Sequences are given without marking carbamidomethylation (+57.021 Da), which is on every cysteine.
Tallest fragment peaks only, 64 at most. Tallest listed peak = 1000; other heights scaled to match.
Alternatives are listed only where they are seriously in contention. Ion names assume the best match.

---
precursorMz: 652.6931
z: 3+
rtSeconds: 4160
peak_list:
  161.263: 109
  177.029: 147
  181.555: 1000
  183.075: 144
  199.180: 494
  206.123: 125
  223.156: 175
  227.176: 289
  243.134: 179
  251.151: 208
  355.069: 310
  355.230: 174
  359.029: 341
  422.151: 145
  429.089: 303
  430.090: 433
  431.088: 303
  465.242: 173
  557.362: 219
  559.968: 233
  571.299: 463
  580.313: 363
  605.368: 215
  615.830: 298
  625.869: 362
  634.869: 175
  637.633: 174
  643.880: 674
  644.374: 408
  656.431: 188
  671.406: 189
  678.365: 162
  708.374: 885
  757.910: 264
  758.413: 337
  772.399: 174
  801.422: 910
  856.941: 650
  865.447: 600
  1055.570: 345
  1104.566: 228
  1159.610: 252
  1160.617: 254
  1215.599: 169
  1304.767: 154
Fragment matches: y10 at 1159.610; y10++ at 580.313; y11++ at 615.830; y13++ at 708.374; y14++ at 757.910; y15++ at 801.422; y16++ at 865.447; b2 at 227.176; b3 at 355.230; y10-H2O++ at 571.299; y16-NH3++ at 856.941; a2 at 199.180; y14++ M+1 at 758.413; y10 M+1 at 1160.617
ID: LLQSVGQAPESISEKELK
Confidence: very likely
Modified residues: none; Theoretical neutral mass: 1955.0575 Da; Precursor error: -0.0 ppm; Matched intensity: 43%; Cleavages seen: 6 of 17; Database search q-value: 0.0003; Protein: NEDD8-activating enzyme E1 regulatory subunit (Nae1, Q8VBW6); Organism: Mus musculus; Precursor neutral mass: 1955.057 Da

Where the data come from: organism=Mus musculus. Recorded for this sample: strain: immortalized bone-marrow-derived macrophages (iBMDM); material: cells; genotype: AOAH knockout; treatment: Pam3CSK4 priming then transfected Kdo2-lipid A (double stimulation); time: 6 h priming then 24 h transfection. The digesting enzyme was trypsin. Instrument: LTQ Orbitrap Elite, HCD.